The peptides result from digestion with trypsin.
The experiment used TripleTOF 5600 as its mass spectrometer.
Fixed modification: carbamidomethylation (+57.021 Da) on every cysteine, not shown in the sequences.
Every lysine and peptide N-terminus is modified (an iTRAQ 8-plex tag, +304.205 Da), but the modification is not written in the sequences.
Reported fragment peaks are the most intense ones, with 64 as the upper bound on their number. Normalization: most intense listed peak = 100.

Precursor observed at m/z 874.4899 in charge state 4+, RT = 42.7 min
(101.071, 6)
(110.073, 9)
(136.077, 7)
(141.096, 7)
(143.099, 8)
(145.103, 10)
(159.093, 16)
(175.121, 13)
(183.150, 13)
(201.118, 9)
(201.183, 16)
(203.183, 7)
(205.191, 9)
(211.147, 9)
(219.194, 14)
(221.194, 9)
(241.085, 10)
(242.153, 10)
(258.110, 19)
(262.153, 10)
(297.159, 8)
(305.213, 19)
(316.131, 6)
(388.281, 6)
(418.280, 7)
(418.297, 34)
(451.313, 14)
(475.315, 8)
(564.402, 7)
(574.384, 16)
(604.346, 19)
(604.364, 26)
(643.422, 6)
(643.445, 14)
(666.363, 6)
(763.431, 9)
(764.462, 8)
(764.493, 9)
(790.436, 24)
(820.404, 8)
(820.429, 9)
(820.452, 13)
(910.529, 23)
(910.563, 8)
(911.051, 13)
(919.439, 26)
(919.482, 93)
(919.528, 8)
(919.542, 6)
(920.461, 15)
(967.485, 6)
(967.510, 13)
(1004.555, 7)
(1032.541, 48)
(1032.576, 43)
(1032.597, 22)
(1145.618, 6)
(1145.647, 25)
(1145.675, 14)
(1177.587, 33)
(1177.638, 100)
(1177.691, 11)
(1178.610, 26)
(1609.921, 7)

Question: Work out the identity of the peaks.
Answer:
m/z 101.071: imm Q
m/z 136.077: imm Y
m/z 159.093: imm W
m/z 175.121: y1+
m/z 258.110: internal QE
m/z 305.213: cleaved tag
m/z 316.131: internal EW
m/z 418.297: b1+
m/z 475.315: b2+
m/z 604.364: b3+
m/z 643.445: internal PLK
m/z 666.363: y6+
m/z 790.436: b4+
m/z 820.429: y8+
m/z 910.529: y14++
m/z 919.482: b5+
m/z 967.510: y9+
m/z 1032.576: b6+
m/z 1145.647: b7+
m/z 1177.638: y11+
m/z 1609.921: y12+

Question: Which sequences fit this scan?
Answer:
- IGEWELIQESSVPLKPLFGPGYTGIR (confidence 99%)

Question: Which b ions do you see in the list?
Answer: b1, b2, b3, b4, b5, b6 and b7.

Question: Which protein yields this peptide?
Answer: Triosephosphate isomerase (USP5, A0ABI7XRR2), residues 337 to 362.

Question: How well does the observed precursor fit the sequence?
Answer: m/z calculated: 874.4931. Resulting error: -3.7 ppm.